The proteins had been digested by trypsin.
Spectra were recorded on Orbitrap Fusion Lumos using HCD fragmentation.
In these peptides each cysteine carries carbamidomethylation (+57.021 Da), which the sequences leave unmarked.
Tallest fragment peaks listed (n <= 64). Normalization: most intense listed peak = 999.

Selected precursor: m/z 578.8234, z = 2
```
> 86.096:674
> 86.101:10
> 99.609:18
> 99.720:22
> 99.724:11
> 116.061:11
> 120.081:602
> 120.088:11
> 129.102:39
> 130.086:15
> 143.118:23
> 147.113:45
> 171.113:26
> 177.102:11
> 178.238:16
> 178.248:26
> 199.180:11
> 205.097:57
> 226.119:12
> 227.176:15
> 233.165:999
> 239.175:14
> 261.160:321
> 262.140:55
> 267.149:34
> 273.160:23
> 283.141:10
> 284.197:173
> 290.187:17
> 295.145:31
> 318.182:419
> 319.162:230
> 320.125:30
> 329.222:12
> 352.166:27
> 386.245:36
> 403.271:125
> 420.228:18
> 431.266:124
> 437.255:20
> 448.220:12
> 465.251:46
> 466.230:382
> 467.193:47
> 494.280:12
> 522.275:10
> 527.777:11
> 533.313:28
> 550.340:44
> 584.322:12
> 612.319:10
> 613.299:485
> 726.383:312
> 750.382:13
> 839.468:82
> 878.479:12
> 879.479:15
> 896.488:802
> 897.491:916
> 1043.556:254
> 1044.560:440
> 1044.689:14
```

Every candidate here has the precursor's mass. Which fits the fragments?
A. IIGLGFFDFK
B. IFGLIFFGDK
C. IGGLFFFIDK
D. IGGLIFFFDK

Which one? B, IFGLIFFGDK. Matching b and y ions: 5 for A, 12 for B, 5 for C and 5 for D.

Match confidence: high, 99%
Identified fragments:
86.096  immonium L/I
120.081  immonium F
129.102  y1-H2O+
130.086  y1-NH3+
143.118  int(GL-CO)
147.113  y1+
171.113  int(GL)
177.102  int(FG-CO)
199.180  int(LI-CO)
205.097  int(FG)
227.176  int(LI)
233.165  a2+
261.160  b2+
262.140  y2+
267.149  int(FF-CO)
284.197  int(GLI)
290.187  a3+
295.145  int(FF)
318.182  b3+
319.162  y3+
320.125  int(FGD)
352.166  int(FFG)
403.271  a4+
431.266  b4+
448.220  y4-H2O+
465.251  int(IFFG)
466.230  y4+
467.193  int(FFGD)
613.299  y5+
726.383  y6+
839.468  y7+
878.479  y8-H2O+
896.488  y8+
897.491  y8+ iso1
1043.556  y9+